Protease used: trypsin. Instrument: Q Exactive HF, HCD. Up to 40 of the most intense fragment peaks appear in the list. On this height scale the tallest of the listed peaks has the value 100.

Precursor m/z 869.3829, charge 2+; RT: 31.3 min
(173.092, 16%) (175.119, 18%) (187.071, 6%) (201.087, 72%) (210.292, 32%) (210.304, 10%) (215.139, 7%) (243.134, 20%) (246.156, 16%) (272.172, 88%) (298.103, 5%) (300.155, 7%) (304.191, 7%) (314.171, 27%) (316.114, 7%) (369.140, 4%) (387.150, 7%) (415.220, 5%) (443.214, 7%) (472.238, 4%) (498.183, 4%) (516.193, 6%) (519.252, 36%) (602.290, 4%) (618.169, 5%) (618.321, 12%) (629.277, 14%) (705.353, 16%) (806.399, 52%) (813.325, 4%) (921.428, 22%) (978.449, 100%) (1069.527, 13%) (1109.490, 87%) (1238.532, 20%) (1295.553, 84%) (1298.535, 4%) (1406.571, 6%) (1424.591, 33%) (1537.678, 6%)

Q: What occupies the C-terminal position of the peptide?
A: That is arginine (R).

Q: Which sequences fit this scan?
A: AEIEGEMGDTSVGSQ[Deamidated]AR
Estimated probability: 0.95

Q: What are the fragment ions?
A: a2 at 173.092 | y1 at 175.119 | internal EG at 187.071 | b2 at 201.087 | internal EI-CO at 215.139 | internal EI at 243.134 | y2 at 246.156 | internal EGE-H2O at 298.103 | internal IEG at 300.155 | b3 at 314.171 | internal EGE at 316.114 | a4 at 415.220 | b4 at 443.214 | y5 at 519.252 | y6 at 618.321 | b6 at 629.277 | y7 at 705.353 | y8 at 806.399 | y9 at 921.428 | y10 at 978.449 | y11 at 1109.490 | y12 at 1238.532 | y13 at 1295.553 | y14 at 1424.591 | y15 at 1537.678